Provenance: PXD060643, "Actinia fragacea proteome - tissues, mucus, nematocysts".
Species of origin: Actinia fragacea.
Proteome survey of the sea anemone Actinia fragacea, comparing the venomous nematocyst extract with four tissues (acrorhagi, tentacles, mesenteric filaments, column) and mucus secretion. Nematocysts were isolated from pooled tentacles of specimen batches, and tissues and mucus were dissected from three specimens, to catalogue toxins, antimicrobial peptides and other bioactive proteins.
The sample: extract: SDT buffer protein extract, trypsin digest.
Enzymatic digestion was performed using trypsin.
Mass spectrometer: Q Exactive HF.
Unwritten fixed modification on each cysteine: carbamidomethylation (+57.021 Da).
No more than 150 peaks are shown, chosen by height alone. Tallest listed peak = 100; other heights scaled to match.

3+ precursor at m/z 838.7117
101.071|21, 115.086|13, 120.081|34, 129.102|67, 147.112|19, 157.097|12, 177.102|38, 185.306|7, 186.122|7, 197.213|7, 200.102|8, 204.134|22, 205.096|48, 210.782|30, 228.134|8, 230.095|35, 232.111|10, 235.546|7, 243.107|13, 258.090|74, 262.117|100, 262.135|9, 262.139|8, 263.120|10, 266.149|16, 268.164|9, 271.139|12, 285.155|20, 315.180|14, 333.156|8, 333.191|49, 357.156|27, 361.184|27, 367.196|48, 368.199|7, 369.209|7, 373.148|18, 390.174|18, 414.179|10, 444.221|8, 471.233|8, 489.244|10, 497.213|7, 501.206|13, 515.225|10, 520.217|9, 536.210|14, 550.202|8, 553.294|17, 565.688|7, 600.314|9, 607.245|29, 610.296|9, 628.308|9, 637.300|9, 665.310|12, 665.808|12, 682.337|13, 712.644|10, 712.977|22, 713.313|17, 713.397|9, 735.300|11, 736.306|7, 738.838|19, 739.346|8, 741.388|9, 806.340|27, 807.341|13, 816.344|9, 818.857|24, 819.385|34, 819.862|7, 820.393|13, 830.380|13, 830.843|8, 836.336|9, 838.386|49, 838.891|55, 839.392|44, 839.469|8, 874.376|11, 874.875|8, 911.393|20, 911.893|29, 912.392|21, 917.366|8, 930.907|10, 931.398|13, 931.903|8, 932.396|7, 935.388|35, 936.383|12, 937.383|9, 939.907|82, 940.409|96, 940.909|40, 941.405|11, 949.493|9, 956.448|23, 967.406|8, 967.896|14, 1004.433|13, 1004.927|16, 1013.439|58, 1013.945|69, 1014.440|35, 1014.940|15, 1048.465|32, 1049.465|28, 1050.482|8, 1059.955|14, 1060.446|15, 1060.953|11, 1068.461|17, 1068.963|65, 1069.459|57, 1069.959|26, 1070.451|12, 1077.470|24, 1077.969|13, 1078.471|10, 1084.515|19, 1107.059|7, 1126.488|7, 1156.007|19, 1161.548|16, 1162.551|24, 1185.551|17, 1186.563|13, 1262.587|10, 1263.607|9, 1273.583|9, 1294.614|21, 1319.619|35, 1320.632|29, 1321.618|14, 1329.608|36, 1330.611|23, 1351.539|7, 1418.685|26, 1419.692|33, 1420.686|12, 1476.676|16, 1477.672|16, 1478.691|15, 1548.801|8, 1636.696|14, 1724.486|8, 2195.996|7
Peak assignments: imm. Q 101.071 | imm. F 120.081 | y1-H2O+ 129.102 | y1+ 147.112 | int. GV 157.097 | a2+ 177.102 | y2-H2O+ 186.122 | y2+ 204.134 | b2+ 205.096 | int. VQ 228.134 | int. GGQ 243.107 | b3+ 262.117 | b3+ iso1 263.120 | int. GVQ 285.155 | y6-NH3++ 333.156 | a4+ 333.191 | b4+ 361.184 | y3+ 367.196 | y3+ iso1 368.199 | int. QFGG 390.174 | b5-H2O+ 471.233 | b5+ 489.244 | y5+ 553.294 | y13++ 665.310 | y13++ iso1 665.808 | y6+ 682.337 | y14++ 738.838 | y14++ iso1 739.346 | y15++ 818.857 | y7+ 819.385 | y7+ iso1 820.393 | y16-NH3++ 874.376 | y16-NH3++ iso1 874.875 | y17++ 911.393 | y17++ iso1 911.893 | y17++ iso2 912.392 | y18-H2O++ 930.907 | y18++ 939.907 | y18++ iso1 940.409 | y18++ iso2 940.909 | y18++ iso3 941.405 | y8+ 956.448 | y19-H2O++ 1004.433 | y19-H2O++ iso1 1004.927 | y19++ 1013.439 | y19++ iso1 1013.945 | y19++ iso2 1014.440 | y19++ iso3 1014.940 | y20-H2O++ 1068.461 | y20-NH3++ 1068.963 | y20-NH3++ iso1 1069.459 | y20-NH3++ iso2 1069.959 | y20-NH3++ iso3 1070.451 | y20++ 1077.470 | y20++ iso1 1077.969 | y20++ iso2 1078.471 | y10+ 1084.515 | b22++ 1156.007 | y11+ 1185.551 | y11+ iso1 1186.563 | y13+ 1329.608 | y13+ iso1 1330.611 | y14+ 1476.676 | y14+ iso1 1477.672 | y15+ 1636.696
Top hit: GFGVQFGGQCFGSTGAHHESVYGK (99%)
Modifications: only the fixed ones
Monoisotopic mass: 2513.1182 Da
Precursor mass error: -2.0 ppm
Bond coverage: 18 of 23
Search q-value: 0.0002
Source protein: Uncharacterized protein LOC116308716 (LOC116308716, A0A6P8JFB5)
Location: 250-273
Order not fixed by the main ion series: G1-F2, G8-Q9, G12-S13, G15-A16, S20-V21